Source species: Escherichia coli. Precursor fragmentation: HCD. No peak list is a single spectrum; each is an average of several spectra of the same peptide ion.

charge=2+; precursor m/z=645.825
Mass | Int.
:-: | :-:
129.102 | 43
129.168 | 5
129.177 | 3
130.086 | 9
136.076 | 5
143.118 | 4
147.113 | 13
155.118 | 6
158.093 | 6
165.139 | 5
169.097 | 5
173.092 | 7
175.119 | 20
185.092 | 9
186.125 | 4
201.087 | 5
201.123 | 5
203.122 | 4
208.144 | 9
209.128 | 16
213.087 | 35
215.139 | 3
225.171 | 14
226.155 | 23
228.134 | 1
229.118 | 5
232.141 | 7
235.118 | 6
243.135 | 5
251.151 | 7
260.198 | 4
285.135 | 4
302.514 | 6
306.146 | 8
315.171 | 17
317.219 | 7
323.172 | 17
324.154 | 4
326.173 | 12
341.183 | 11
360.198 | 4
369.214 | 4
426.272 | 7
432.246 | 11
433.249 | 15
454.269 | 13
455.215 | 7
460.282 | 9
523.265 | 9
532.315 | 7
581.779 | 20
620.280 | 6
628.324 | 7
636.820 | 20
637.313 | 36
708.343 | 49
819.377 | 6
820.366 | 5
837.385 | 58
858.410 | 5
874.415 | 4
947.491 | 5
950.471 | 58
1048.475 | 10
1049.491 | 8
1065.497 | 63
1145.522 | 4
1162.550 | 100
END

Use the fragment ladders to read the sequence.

Neutral mass 1289.635 Da (precursor m/z 645.825, 2+).

y ions: C-terminus first, starting mass water plus a proton (19.018):
y1 175.119: +156.101 = R
y2 232.141: +57.022 = G
y3 360.198: +128.057 = Q
y4 523.265: +163.067 = Y
y6 708.343: +185.078 = a gap, perhaps A + N, or G + Q
y7 837.385: +129.042 = E
y8 950.471: +113.086 = L/I
y9 1065.497: +115.026 = D
y10 1162.550: +97.053 = P
Step from the last y ion to MH+: 128.09 = K

Here is the b series, read from the N-terminus and starting from a proton (1.007):
b2 226.155: +225.148 = a gap, perhaps K + P
b3 341.183: +115.028 = D
b4 454.269: +113.086 = L/I

So far the sequence reads KPDLE[185.078]YQGR, with masses in place of the unread parts. L stands for leucine or isoleucine, which have the same mass.

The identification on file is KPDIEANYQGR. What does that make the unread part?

185.078 Da is AN, whose residues add up to 185.080.
Whole peptide: calculated 1289.636 Da, measured 1289.635.

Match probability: 0.99
What each peak is:
Imm-Y	136.076
y1-17	158.093
EA-28 internal	173.092
y1	175.119
PD-28 internal	185.092
EA internal	201.087
DI-28 internal	201.123
b2-18	208.144
b2-17	209.128
PD internal	213.087
IE-28 internal	215.139
b2	226.155
DI internal	229.118
y2	232.141
IE internal	243.135
b3-18	323.172
b3-17	324.154
PDI internal	326.173
b3	341.183
y3	360.198
a4	426.272
b4	454.269
PDIE internal	455.215
y4	523.265
y10^2+	581.779
y5-17	620.280
p-18^2+	636.820
y6	708.343
y7-18	819.377
y7-17	820.366
y7	837.385
y8	950.471
y9-17	1048.475
y9-17 isotope	1049.491
y9	1065.497
y10-17	1145.522
y10	1162.550